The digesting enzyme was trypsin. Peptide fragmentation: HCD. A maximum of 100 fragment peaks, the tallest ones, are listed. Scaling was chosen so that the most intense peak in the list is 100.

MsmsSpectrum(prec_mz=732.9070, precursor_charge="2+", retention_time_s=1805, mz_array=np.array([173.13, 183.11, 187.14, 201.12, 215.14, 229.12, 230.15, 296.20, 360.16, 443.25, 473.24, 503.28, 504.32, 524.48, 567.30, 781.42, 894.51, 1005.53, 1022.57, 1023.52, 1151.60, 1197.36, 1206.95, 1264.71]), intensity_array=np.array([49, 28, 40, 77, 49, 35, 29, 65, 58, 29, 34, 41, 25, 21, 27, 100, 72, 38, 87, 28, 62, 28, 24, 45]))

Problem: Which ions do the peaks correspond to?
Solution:
ion	m/z
y_5+	504.32
y_7+	781.42
y_8+	894.51
y_9+	1022.57
y_10+	1151.60
y_11+	1264.71
b_2+	201.12
b_4+	443.25
y_9-NH3+	1005.53
y_9-NH3++	503.28
y_10-H2O++	567.30
b_2-H2O+	183.11
b_3-H2O+	296.20
a_2+	173.13
int(TL-CO)	187.14
int(TL)	215.14
int(TK)	230.15

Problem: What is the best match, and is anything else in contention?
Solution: VTLEQLYNGATKK
Match probability: 99%

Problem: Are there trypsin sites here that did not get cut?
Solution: 1 missed: after K12.

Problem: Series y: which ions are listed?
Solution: y5, y7, y8, y9, y10 and y11.

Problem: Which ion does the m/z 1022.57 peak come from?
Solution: It is y_9+ at m/z 1022.57: the last 9 residues (QLYNGATKK), charge 1+.

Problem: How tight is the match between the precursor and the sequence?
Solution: Calculated m/z 732.9065 implies an error of +0.7 ppm.